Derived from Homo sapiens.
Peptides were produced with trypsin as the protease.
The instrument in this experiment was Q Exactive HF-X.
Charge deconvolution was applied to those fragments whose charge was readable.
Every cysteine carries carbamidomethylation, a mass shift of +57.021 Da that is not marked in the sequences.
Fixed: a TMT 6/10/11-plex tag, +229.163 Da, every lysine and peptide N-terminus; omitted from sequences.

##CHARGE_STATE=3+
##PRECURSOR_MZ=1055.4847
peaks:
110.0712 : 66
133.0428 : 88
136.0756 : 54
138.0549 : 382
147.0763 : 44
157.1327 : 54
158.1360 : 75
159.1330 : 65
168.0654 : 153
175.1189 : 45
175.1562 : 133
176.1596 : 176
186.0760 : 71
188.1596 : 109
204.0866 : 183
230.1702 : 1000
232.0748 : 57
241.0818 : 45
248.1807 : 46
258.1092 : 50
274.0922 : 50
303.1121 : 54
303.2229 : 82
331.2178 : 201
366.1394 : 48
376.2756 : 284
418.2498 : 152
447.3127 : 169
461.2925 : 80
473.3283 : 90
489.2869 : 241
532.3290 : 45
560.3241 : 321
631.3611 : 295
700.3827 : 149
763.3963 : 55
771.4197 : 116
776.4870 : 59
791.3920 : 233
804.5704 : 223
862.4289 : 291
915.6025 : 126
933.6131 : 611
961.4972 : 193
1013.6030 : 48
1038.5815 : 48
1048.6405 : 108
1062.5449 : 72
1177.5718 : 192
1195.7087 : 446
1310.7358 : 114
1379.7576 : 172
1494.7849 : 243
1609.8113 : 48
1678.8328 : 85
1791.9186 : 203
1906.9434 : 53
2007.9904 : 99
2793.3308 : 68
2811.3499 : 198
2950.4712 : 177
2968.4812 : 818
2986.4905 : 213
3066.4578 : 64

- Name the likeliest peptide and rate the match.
  TSAAACAVTDLS(ph)DDS(ph)DFDEKAK
ID confidence: high

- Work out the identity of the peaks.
  376.2756 = y1, 447.3127 = y2, 804.5704 = y3, 933.6131 = y4, 1048.6405 = y5, 1195.7087 = y6, 1310.7358 = y7, 331.2178 = b1, 418.2498 = b2, 489.2869 = b3, 560.3241 = b4, 631.3611 = b5, 791.3920 = b6, 862.4289 = b7, 961.4972 = b8, 1062.5449 = b9, 1177.5718 = b10, 915.6025 = y4-18, 1379.7576 = y8-98, 1494.7849 = y9-98, 1609.8113 = y10-98, 303.2229 = a1, 461.2925 = a3, 532.3290 = a4, 763.3963 = a6, 232.0748 = int AC, 303.1121 = int AAC, 133.0428 = immonium C(cam), 230.1702 = intact tag

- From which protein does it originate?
  Something about silencing protein 10 (UTP3, Q9NQZ2), residues 354 to 375.

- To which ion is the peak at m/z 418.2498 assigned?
  At m/z 418.2498: b2, corresponding to the first 2 residues (TS), charge 1+.

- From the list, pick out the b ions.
  b1, b2, b3, b4, b5, b6, b7, b8, b9 and b10.